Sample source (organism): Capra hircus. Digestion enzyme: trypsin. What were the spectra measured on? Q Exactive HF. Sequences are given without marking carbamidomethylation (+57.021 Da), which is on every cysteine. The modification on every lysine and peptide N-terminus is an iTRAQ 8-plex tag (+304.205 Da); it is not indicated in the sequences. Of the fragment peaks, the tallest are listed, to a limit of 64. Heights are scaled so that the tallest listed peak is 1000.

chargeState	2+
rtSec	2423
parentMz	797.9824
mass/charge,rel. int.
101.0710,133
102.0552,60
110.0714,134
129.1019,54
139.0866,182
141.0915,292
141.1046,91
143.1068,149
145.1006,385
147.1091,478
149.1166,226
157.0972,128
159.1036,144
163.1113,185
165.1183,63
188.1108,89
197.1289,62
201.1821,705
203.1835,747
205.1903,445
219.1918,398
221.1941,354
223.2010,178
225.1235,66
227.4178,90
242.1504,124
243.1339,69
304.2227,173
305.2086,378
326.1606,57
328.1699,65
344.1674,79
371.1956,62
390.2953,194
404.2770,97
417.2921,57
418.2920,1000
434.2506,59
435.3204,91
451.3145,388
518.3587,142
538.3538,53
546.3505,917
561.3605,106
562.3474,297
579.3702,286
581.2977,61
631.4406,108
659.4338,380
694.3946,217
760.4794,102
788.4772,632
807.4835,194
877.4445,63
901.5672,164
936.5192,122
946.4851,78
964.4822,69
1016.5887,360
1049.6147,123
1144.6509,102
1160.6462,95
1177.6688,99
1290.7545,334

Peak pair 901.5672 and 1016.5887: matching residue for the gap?
It works out to 115.0215, which fits aspartate (D) (residue mass 115.0269).

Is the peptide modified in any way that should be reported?
No, none.

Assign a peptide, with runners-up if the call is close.
LQLEIDQK (prob. 99%)

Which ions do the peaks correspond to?
ion	m/z
y1	451.3145
y2	579.3702
y3	694.3946
y4	807.4835
y5	936.5192
y6	1049.6147
y7	1177.6688
b1	418.2920
b2	546.3505
b3	659.4338
b4	788.4772
b5	901.5672
b6	1016.5887
b7	1144.6509
y2-H2O	561.3605
y2-NH3	562.3474
y7-NH3	1160.6462
a1	390.2953
a2	518.3587
a3	631.4406
a4	760.4794
LE-H2O internal	225.1235
QL internal	242.1504
LE internal	243.1339
Imm-Q	101.0710
Imm-E	102.0552
tag ion	305.2086

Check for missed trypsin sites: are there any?
Zero.

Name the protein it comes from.
Nuclear migration protein nudC (A0A8C2NDF4), residues 192 to 199; number of other genes with the same peptide: 5.

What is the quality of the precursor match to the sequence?
Referenced to the computed m/z of 797.9848, the error is -3.1 ppm.

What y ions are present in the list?
y1, y2, y3, y4, y5, y6 and y7.